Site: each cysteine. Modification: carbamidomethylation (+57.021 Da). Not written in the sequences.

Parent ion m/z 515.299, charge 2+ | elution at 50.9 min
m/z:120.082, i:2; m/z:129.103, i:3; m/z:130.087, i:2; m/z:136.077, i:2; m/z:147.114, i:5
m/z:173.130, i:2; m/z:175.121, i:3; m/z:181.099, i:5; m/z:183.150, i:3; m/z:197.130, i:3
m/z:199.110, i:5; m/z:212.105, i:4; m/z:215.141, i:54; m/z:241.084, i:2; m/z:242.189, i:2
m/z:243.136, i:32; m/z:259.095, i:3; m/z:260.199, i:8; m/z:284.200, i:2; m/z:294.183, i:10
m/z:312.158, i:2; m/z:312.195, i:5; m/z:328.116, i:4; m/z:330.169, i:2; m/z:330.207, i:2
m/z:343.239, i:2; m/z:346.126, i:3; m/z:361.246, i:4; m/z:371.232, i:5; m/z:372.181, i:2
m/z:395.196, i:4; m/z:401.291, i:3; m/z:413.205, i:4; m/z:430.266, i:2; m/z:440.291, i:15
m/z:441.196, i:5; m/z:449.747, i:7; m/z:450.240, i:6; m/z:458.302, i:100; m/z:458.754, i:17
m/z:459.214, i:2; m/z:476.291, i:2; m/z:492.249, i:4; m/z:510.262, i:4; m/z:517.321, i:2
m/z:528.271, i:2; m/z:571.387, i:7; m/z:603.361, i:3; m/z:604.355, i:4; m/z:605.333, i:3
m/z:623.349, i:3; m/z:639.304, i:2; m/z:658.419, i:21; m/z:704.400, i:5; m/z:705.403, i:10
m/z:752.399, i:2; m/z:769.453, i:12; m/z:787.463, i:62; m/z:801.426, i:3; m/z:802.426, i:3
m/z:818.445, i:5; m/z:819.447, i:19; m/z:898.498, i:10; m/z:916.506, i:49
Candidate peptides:
1. IEESIPTIK	0.99
Modified residues: none | Chemical formula: C46H80N10O16 | Monoisotopic mass: 1028.5754 Da | Explained intensity: 80% | Bond coverage: 8 of 8 | Precursor neutral mass: 1028.583 Da
Labelled peaks: 129.103 = y1-H2O+, 130.087 = y1-NH3+, 147.114 = y1+, 181.099 = internal PT-H2O, 199.110 = internal PT, 215.141 = a2+, 241.084 = internal EE-H2O, 242.189 = y2-H2O+, 243.136 = b2+, 259.095 = internal EE, 260.199 = y2+, 294.183 = internal IPT-H2O, 312.158 = internal ESI-H2O, 312.195 = internal IPT, 328.116 = internal EES-H2O, 330.169 = internal ESI, 343.239 = y3-H2O+, 346.126 = internal EES, 361.246 = y3+, 372.181 = b3+, 440.291 = y4-H2O+, 449.747 = y8-H2O++, 450.240 = y8-NH3++, 458.302 = y4+, 458.754 = y8++, 459.214 = b4+, 571.387 = y5+, 658.419 = y6+, 769.453 = y7-H2O+, 787.463 = y7+, 898.498 = y8-H2O+, 916.506 = y8+

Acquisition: The protease here was trypsin. Instrument used: Orbitrap Fusion Lumos. Fragmentation used: HCD.